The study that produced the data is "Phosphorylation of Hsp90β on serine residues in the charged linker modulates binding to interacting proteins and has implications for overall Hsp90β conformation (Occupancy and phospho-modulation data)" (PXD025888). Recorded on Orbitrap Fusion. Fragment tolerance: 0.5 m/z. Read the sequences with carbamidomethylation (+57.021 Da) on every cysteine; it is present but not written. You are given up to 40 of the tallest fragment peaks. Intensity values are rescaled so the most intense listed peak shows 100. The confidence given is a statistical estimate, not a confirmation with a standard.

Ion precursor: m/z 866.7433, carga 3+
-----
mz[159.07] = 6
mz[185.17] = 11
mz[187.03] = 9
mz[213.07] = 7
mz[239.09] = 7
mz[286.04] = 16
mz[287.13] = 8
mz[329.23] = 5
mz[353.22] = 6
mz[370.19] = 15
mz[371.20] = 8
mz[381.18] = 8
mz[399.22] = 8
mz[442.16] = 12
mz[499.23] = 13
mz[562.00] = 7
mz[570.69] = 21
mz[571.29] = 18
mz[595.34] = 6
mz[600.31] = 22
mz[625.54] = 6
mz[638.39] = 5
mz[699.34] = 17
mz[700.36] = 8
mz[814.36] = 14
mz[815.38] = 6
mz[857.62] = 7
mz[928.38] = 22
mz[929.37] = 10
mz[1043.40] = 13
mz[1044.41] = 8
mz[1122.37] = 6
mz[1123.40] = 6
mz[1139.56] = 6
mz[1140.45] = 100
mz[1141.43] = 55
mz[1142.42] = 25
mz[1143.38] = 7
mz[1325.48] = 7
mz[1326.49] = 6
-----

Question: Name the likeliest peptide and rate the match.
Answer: EGVILTNESAASTGQPDNDVTEGQR[+10.0083] (prob. 99%)

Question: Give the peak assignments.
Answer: a2 = 159.07 | y1 = 185.17 | b2 = 187.03 | b3 = 286.04 | y3-NH3 = 353.22 | y3 = 370.19 | b4-H2O = 381.18 | b4 = 399.22 | y4 = 499.23 | y10(2+) = 570.69 | b6-H2O = 595.34 | y5 = 600.31 | y6 = 699.34 | y6 isotope = 700.36 | y7 = 814.36 | y7 isotope = 815.38 | y8 = 928.38 | y8 isotope = 929.37 | y9 = 1043.40 | y9 isotope = 1044.41 | y10-NH3 = 1123.40 | y10 = 1140.45 | y10 isotope = 1141.43 | y12 = 1325.48 | y12 isotope = 1326.49

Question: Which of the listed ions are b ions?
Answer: b2, b3 and b4.